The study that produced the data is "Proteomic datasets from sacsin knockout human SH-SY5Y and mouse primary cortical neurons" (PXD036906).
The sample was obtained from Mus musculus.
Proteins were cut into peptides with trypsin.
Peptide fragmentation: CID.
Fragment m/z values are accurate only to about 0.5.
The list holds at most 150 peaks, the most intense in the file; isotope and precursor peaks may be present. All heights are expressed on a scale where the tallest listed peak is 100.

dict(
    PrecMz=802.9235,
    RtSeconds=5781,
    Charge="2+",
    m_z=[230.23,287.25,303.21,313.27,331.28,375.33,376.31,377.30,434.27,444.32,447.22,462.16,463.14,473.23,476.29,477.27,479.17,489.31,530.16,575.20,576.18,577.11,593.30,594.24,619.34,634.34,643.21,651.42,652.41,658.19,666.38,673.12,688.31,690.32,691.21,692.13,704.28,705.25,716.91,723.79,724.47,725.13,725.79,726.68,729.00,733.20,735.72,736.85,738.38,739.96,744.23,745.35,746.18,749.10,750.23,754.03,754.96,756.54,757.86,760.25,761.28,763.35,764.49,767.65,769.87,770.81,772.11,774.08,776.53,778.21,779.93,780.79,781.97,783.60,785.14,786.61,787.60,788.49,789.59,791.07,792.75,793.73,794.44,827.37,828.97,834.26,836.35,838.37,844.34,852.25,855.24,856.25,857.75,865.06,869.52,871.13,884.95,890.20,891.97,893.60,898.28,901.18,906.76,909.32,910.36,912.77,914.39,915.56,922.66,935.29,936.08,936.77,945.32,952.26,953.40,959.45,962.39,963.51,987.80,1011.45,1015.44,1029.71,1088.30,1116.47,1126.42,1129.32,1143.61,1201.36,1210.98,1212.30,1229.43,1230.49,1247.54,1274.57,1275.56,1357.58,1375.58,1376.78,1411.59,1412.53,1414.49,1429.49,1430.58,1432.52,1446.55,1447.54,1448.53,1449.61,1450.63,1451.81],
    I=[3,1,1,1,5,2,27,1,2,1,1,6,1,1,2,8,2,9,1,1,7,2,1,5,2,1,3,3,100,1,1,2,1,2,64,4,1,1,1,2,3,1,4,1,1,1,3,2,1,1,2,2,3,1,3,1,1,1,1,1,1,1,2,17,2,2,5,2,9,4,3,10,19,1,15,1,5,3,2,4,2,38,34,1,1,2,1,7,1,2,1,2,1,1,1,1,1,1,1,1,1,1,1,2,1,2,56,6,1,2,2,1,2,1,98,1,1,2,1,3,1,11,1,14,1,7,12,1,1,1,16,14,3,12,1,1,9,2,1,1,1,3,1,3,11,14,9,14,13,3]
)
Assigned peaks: [(376.31, "y1 +K(+229.16)"), (489.31, "y2 +L"), (652.41, "y3 +Y"), (914.39, "y5 +FD"), (1029.71, "y6 +D"), (1143.61, "y7 +N"), (1274.57, "y8 +M"), (331.28, "b1 +(+229.16)-T"), (462.16, "b2 +M"), (576.18, "b3 +N"), (691.21, "b4 +D"), (838.37, "b5 +F"), (953.40, "b6 +D"), (1116.47, "b7 +Y"), (1229.43, "b8 +L"), (1011.45, "y6-H2O"), (793.73, "precursor-H2O^2"), (377.30, "y1 13C"), (463.14, "b2 13C"), (577.11, "b3 13C"), (692.13, "b4 13C"), (915.56, "y5 13C"), (1230.49, "b8 13C"), (1275.56, "y8 13C")]
Ranked matches: {"(+229.16)-TMNDFDYLK(+229.16)": 0.99}
PTMs: a TMT 6/10/11-plex tag on the N-terminus and a TMT 6/10/11-plex tag on K9 | Chemical formula: C67[13C]8H115N13[15N]2O21S | Monoisotopic mass: 1603.8322 Da | Precursor mass error: +0.2 ppm | Intensity explained: 58% | Bonds covered: 8 of 8 | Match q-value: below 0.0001 | Observed mass: 1603.832 Da | Stretches of unproven order: none